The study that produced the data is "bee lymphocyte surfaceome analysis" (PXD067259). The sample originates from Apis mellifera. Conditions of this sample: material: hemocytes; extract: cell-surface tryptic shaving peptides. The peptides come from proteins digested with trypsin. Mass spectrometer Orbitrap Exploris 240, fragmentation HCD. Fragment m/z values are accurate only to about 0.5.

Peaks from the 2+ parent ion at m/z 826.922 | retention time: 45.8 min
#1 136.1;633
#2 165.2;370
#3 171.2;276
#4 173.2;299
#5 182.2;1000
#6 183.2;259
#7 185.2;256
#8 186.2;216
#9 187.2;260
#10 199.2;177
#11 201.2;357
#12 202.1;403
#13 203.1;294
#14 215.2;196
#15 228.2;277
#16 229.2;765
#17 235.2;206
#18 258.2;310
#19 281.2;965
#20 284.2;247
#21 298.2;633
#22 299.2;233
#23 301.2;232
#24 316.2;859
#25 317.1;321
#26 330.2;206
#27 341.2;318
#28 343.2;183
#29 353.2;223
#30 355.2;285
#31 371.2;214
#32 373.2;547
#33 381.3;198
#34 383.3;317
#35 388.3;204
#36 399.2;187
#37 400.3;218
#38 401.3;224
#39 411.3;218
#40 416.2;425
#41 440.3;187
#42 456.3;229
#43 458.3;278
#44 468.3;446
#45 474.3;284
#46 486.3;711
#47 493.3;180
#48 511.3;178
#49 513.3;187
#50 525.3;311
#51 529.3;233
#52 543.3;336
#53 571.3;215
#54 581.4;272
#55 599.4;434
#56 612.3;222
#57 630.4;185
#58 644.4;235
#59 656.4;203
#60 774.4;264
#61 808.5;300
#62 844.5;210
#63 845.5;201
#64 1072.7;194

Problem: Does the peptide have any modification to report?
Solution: No modifications to list.

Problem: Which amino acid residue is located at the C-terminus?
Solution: Y, tyrosine.

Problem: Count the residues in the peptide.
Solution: 16 residues.

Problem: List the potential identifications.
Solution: IDSLGLGSTLDSNVVY
How sure: 0.99

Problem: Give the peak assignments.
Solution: 136.1 [immonium Y] | 182.2 [y1] | 201.2 [a2] | 229.2 [b2] | 281.2 [y2] | 298.2 [b3-H2O] | 316.2 [b3] | 401.3 [a4] | 411.3 [b4-H2O] | 458.3 [a5] | 468.3 [b5-H2O] | 486.3 [b5] | 571.3 [a6] | 581.4 [y5 or b6-H2O] | 599.4 [b6] | 656.4 [b7] | 844.5 [b9] | 1072.7 [b11]

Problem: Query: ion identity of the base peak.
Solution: The peak at m/z 182.2 is y1: the last residue (Y), charge 1+.

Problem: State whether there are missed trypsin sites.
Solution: It has none.